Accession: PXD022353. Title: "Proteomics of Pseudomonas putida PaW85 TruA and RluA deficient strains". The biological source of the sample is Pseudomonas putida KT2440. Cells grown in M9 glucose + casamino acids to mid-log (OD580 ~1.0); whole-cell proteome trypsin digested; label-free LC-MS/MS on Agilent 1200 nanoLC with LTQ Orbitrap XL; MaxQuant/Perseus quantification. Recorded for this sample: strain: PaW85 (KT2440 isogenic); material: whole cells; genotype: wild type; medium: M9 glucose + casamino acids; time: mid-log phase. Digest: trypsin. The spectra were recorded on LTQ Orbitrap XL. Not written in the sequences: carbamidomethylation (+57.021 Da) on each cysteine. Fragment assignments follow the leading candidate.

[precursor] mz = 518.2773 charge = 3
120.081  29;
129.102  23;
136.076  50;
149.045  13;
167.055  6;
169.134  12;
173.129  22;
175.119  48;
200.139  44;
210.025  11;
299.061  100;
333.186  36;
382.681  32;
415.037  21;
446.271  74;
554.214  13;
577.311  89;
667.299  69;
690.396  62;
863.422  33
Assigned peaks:
175.119 → y1 +R
333.186 → y3 +SA
446.271 → y4 +L
577.311 → y5 +M
690.396 → y6 +L
554.214 → b5
667.299 → b6 +L
382.681 → b7^2 +P
863.422 → b8 +V
Proposed sequence: SEHAELPVLMLSAR (99%)
Modified residues: none; Calculated monoisotopic mass: 1551.8079 Da; Error: +1.4 ppm; Share of listed intensity explained: 58%; Bonds covered: 8 of 13; Source protein: DNA-binding response regulator (PP_4503, Q88EG2); Protein positions: 69-82; Order not shown by the fragments: S1-E5, S12-A13